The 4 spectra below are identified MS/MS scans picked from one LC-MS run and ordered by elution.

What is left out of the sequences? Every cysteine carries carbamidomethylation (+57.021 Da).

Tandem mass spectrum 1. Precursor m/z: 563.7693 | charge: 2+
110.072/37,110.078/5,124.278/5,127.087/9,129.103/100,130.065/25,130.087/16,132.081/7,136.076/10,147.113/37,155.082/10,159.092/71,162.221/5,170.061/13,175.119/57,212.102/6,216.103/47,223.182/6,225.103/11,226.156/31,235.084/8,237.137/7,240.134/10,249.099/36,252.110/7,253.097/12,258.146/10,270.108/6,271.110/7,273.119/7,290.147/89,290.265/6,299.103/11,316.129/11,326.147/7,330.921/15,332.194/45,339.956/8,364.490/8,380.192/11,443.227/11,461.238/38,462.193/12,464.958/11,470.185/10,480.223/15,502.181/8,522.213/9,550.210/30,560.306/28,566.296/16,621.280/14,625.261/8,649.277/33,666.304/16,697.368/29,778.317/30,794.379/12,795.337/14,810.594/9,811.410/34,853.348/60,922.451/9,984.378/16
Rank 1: WENHVEGQK
Posterior probability: 99%
Other candidates: none found
Neutral mass: 1125.524 Da
Matched peaks: {"110.072": "immonium H", "129.103": "y1-H2O", "130.087": "y1-NH3", "147.113": "y1", "159.092": "immonium W", "258.146": "y2-NH3", "316.129": "b2", "332.194": "y3", "443.227": "y4-H2O", "461.238": "y4", "480.223": "int ENHV", "550.210": "b4-NH3", "560.306": "y5", "649.277": "b5-NH3", "666.304": "b5", "697.368": "y6", "778.317": "b6-NH3", "794.379": "y7-NH3", "795.337": "b6", "811.410": "y7", "922.451": "y8-H2O"}

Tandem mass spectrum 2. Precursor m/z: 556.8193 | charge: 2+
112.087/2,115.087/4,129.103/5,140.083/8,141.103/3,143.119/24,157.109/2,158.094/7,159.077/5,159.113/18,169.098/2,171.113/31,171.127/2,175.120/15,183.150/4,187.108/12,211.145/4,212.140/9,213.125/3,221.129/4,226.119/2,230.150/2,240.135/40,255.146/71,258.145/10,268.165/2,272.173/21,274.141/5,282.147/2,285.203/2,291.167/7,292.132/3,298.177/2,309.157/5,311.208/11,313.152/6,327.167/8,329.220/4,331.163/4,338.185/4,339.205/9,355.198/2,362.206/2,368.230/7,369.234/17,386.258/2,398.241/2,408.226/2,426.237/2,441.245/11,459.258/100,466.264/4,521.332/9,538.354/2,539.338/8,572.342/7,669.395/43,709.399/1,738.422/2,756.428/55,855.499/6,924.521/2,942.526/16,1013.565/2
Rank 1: VASVSPIPAGSK
Posterior probability: 99%
Other candidates: none found
Neutral mass: 1111.624 Da
Matched peaks: {"129.103": "y1-H2O", "141.103": "int PA-CO", "143.119": "a2", "159.077": "int AS", "159.113": "int SV-CO", "169.098": "int PA", "171.113": "b2", "183.150": "int PI-CO", "187.108": "int SV", "211.145": "int PI", "226.119": "int PAG", "230.150": "a3", "240.135": "b3-H2O", "258.145": "b3", "274.141": "y3-NH3", "291.167": "y3", "298.177": "int SPI", "313.152": "int PAGS", "339.205": "b4-H2O", "362.206": "y4", "426.237": "b5-H2O", "441.245": "y5-H2O", "459.258": "y5", "572.342": "y6", "669.395": "y7", "738.422": "y8-H2O", "756.428": "y8", "855.499": "y9", "924.521": "y10-H2O", "942.526": "y10", "1013.565": "y11"}

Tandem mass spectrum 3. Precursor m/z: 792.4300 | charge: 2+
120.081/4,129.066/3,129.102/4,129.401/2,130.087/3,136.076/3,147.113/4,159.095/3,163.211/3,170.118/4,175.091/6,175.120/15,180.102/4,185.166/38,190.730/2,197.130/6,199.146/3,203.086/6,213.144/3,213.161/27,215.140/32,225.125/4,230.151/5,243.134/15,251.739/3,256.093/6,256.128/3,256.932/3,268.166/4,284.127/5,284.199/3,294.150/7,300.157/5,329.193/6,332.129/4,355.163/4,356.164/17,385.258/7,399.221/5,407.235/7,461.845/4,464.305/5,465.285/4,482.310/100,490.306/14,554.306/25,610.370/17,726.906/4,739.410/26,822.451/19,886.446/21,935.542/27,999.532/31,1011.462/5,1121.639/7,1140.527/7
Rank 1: VLADSVLM[Oxidation]EQPPLR
Posterior probability: 99%
Other candidates: none found
Neutral mass: 1582.845 Da
Matched peaks: {"175.120": "y1", "185.166": "a2", "213.161": "b2", "284.199": "b3", "300.157": "int LAD", "355.163": "int EQP", "385.258": "y3", "399.221": "b4", "465.285": "y4-NH3", "482.310": "y4", "610.370": "y5", "739.410": "y6", "822.451": "y7-CH4SO", "886.446": "y7", "999.532": "y8", "1121.639": "y10-CH4SO"}

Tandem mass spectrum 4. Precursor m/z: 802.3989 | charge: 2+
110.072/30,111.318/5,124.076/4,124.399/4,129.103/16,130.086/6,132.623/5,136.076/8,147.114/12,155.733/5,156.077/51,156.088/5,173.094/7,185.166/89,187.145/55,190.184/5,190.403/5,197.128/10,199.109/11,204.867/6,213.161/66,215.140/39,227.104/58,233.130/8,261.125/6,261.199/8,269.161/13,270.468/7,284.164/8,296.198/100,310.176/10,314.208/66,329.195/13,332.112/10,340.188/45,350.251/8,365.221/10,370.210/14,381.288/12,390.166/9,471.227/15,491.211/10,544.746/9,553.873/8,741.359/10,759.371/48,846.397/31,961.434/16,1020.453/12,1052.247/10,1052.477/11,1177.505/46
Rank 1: VLTLSEDSPYETLH
Posterior probability: 99%
Other candidates: none found
Neutral mass: 1602.783 Da
Matched peaks: {"110.072": "immonium H", "136.076": "immonium Y", "156.077": "y1", "185.166": "a2", "187.145": "int LT-CO", "197.128": "int LT-H2O", "213.161": "b2", "215.140": "int LT", "233.130": "int PY-CO", "261.125": "int PY", "269.161": "y2", "296.198": "b3-H2O", "314.208": "b3", "332.112": "int SED", "370.210": "y3", "390.166": "int PYE", "741.359": "y6-H2O", "759.371": "y6", "846.397": "y7", "961.434": "y8", "1177.505": "y10"}

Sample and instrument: Sample species: Homo sapiens. Fragmentation | HCD.